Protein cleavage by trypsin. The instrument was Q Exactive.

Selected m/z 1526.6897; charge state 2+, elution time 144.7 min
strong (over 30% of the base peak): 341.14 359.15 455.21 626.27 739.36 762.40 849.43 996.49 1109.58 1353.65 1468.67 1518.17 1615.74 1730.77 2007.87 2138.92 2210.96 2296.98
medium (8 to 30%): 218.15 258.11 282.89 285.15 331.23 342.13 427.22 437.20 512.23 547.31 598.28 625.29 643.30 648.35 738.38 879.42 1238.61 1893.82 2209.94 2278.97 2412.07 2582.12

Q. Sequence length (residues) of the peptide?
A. Its length is 27 residues.

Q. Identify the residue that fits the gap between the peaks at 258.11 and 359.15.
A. The step is 101.04; threonine (T) has residue mass 101.05 and matches it.

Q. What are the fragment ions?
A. 218.15 is y2 +AK; 331.23 is y3 +L; 547.31 is y5 +SE; 648.35 is y6 +T; 762.40 is y7 +N; 849.43 is y8 +S; 996.49 is y9 +F; 1109.58 is y10 +L; 1238.61 is y11 +E; 1353.65 is y12 +D; 1468.67 is y13 +D; 1615.74 is y14 +F; 1730.77 is y15 +D; 1893.82 is y16 +Y; 2007.87 is y17 +N; 2138.92 is y18 +M; 2209.94 is y19 +A; 2296.98 is y20 +S; 258.11 is b2 +QE; 359.15 is b3 +T; 643.30 is b6 +LGN; 2278.97 is y20-H2O; 341.14 is b3-H2O; 342.13 is b3-NH3; 455.21 is b4-NH3; 512.23 is b5-NH3; 625.29 is b6-H2O; 626.27 is b6-NH3; 738.38 is b7-H2O; 739.36 is b7-NH3; 1518.17 is prec-NH3^2+; 285.15 is int LGN; 2210.96 is y19 isotope

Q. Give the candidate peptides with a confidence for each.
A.
1) QETLGNISAMNYDFDDELFSNTSELAK 0.99

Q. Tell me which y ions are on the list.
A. y2, y3, y5, y6, y7, y8, y9, y10, y11, y12, y13, y14, y15, y16, y17, y18, y19 and y20.

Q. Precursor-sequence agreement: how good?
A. Error -0.2 ppm vs. calculated m/z 1526.6900.

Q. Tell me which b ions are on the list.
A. b2, b3 and b6.